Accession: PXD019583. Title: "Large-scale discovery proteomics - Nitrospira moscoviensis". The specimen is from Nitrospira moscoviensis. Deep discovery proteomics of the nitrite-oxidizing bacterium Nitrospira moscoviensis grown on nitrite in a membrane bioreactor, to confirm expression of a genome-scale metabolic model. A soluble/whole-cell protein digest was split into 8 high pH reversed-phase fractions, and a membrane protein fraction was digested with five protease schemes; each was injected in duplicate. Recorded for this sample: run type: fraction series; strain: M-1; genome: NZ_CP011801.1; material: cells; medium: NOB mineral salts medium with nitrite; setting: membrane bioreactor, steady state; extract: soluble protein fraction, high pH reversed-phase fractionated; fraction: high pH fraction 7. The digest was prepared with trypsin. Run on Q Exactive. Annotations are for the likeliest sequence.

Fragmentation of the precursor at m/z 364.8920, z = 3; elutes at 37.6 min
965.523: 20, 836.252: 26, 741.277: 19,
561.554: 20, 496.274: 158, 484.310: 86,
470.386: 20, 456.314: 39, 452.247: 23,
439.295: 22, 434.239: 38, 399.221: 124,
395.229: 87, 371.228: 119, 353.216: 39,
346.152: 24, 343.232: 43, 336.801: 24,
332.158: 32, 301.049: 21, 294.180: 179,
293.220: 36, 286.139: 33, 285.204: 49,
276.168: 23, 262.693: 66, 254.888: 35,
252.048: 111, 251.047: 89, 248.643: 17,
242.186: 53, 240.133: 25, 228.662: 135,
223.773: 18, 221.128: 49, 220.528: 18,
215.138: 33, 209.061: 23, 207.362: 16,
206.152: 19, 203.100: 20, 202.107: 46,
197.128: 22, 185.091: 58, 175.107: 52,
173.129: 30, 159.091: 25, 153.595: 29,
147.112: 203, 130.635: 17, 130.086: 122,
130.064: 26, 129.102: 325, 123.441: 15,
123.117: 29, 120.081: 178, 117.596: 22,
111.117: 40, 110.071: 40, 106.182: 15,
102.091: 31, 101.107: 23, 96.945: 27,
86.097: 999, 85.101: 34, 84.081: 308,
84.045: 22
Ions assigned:
| m/z | ion |
|---|---|
| 84.05 | Imm-E-H2O |
| 84.08 | Imm-K-NH3 |
| 86.10 | Imm-L/I |
| 101.11 | Imm-K |
| 120.08 | Imm-F |
| 129.10 | y1-H2O |
| 130.09 | y1-NH3 |
| 147.11 | y1 |
| 175.11 | int(TT-CO) |
| 185.09 | int(TT-H2O) |
| 197.13 | int(IT-H2O) |
| 203.10 | int(TT) |
| 215.14 | int(IT) |
| 242.19 | b2 |
| 248.64 | y4²⁺ |
| 276.17 | y2-H2O |
| 294.18 | y2 |
| 343.23 | a3 |
| 353.22 | b3-H2O |
| 371.23 | b3 |
| 395.23 | y3 |
| 456.31 | a4 |
| 484.31 | b4 |
| 496.27 | y4 |
Potential peptides:
  LKEIITTFK (0.99)
Modifications: none
Matched intensity: 67%
Source protein: ATP synthase subunit alpha (atpA, A0A0K2G725)
Protein's organism: Nitrospira moscoviensis